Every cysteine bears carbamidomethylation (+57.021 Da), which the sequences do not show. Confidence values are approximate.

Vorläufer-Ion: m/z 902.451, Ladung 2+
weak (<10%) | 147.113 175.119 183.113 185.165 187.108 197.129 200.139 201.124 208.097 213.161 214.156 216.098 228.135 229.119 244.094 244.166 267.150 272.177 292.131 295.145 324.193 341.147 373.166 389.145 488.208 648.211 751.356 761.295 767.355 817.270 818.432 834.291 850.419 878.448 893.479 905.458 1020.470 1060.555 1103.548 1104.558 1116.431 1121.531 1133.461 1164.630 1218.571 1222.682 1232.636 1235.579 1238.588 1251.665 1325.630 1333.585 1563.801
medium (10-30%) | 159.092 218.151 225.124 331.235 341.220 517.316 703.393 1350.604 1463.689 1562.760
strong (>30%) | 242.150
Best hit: no peptide assigned
Precursor neutral mass: 1802.887 Da

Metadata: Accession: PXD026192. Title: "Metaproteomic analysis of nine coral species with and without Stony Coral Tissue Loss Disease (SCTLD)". Sample details: organism: Pseudodiploria clivosa; material: coral nubbin (tissue with skeleton). The protease used was trypsin. Instrument used: Orbitrap Fusion Lumos.